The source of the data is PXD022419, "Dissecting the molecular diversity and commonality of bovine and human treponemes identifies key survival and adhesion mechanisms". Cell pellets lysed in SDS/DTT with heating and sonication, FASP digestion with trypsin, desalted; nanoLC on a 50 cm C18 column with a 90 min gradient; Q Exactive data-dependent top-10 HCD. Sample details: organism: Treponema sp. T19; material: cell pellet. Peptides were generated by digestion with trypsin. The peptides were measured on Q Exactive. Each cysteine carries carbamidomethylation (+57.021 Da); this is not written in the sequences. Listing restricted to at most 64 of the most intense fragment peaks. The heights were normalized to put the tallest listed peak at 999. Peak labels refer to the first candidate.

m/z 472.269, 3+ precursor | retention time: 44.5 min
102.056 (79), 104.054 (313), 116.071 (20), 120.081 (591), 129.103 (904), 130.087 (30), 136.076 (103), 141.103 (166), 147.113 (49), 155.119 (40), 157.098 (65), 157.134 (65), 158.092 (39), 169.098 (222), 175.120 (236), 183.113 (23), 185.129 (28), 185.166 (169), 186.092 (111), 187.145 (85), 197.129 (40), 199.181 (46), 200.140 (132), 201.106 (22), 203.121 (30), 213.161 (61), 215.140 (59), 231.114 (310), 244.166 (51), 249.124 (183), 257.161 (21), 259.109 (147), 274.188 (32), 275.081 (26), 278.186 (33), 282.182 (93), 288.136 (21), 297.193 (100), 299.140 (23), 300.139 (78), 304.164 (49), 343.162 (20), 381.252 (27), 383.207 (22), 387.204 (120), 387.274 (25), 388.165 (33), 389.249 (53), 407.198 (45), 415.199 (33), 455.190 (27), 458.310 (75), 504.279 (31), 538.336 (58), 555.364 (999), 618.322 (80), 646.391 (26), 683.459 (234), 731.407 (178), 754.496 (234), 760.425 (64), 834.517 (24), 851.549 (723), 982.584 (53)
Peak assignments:
- 102.06: a1
- 104.05: Imm-M
- 120.08: Imm-F
- 129.10: int. GV-CO
- 141.10: int. PA-CO
- 157.10: int. GV
- 157.13: int. AI-CO
- 158.09: y1-NH3
- 169.10: int. PA
- 175.12: y1
- 185.13: int. AI
- 185.17: int. IV-CO
- 200.14: int. AK
- 213.16: int. IV
- 249.12: a2
- 257.16: y2-NH3
- 259.11: b2-H2O
- 274.19: y2
- 278.19: y5++
- 282.18: int. PAI
- 288.14: int. GVM
- 297.19: int. PAK
- 300.14: int. MPA
- 304.16: int. FGV
- 381.25: int. PAIV
- 387.27: y3
- 415.20: b4-H2O
- 458.31: y4
- 538.34: y5-NH3
- 555.36: y5
- 683.46: y6
- 754.50: y7
- 834.52: y8-NH3
- 851.55: y8
- 982.58: y9
Shortlist:
- EFGVMPAKPAIVR	firm
Mods: none
Molecular formula: C65H107N17O16S
Calculated monoisotopic mass: 1413.7802 Da
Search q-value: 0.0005
Source protein: Phosphoglucomutase (HMPREF9195_01812, A0AA87NTH3)
Location: 347-359
Observed mass: 1413.785 Da